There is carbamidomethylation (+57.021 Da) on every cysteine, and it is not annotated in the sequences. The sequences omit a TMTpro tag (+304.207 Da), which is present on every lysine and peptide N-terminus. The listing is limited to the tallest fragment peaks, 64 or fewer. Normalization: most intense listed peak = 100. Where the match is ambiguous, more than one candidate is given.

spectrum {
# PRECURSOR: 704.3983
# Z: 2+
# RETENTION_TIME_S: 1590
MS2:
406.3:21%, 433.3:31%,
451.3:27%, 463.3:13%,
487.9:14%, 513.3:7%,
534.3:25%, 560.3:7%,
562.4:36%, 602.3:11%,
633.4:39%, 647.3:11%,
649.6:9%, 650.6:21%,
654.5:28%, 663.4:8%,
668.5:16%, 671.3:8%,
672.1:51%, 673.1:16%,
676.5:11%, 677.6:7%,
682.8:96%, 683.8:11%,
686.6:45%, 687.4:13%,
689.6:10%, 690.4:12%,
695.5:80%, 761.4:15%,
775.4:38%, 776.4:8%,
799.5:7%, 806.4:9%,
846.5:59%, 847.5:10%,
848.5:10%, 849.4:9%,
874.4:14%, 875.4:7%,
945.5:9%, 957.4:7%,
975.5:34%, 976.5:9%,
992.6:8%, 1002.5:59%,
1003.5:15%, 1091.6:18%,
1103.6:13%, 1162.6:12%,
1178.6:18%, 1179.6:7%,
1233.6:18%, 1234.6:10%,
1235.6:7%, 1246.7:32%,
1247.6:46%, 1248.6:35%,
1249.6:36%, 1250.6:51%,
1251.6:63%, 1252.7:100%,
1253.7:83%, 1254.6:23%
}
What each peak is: {"y6": 560.3, "y7 +S": 647.3, "y9 +GA": 775.4, "y10 +A": 846.5, "y11 +V": 945.5, "y12 +G": 1002.5, "b1 +T": 406.3, "b2 +G": 463.3, "b3 +V": 562.4, "b4 +A": 633.4, "b5 +G": 690.4, "b6 +A": 761.4, "b9 +SSG": 992.6, "b10 +V": 1091.6, "b11 +A": 1162.6, "b12 +A": 1233.6, "a3": 534.3, "prec-18^2": 695.5, "y9 isotope": 776.4, "y10 isotope": 847.5, "y12 isotope": 1003.5, "b12 isotope": 1234.6}
Best candidate: TGVAGASSGVAAR
Match confidence: 0.99
Mass error: +1.3 ppm; Matched intensity: 33%; Backbone bonds with an ion: 11 of 12; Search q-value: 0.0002; Protein's organism: Homo sapiens; Stretches of unproven order: S8-G9

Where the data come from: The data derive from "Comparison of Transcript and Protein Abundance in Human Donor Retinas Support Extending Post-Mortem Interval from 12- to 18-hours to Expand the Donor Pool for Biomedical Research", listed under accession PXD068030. Biological source: Homo sapiens. Digestion: trypsin. Fragmentation by CID; spectra measured on Orbitrap Eclipse. Fragment tolerance: 0.5 m/z.